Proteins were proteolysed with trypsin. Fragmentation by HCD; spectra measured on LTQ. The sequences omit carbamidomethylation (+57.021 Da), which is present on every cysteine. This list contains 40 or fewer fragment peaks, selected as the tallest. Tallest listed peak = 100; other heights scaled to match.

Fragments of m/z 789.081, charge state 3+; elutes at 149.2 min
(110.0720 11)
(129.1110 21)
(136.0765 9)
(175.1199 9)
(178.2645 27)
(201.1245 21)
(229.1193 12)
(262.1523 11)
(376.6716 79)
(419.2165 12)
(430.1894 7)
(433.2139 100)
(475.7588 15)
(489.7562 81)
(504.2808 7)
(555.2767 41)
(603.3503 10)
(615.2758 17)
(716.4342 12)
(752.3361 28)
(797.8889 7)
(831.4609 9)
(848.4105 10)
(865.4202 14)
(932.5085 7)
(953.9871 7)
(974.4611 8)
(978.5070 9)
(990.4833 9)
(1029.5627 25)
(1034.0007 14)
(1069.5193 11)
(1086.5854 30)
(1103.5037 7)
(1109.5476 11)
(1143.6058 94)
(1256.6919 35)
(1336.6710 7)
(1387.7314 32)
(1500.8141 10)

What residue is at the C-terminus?
Residue: arginine (R).

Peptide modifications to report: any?
No, none to report.

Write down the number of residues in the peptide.
A total of 21 residues.

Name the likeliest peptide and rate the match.
RDDVEHLIMIGGPTDIVIESR
Match confidence: 99%

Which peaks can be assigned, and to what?
175.1199 [y1] | 262.1523 [y2] | 504.2808 [y4] | 603.3503 [y5] | 716.4342 [y6] | 831.4609 [y7] | 932.5085 [y8] | 1029.5627 [y9] | 1086.5854 [y10] | 1143.6058 [y11] | 1256.6919 [y12] | 1387.7314 [y13] | 1500.8141 [y14] | 615.2758 [b5] | 752.3361 [b6] | 376.6716 [b6++] | 865.4202 [b7] | 433.2139 [b7++] | 978.5070 [b8] | 489.7562 [b8++] | 1109.5476 [b9] | 555.2767 [b9++] | 1336.6710 [b12] | 201.1245 [int VE-CO] | 229.1193 [int VE] | 110.0720 [imm. H]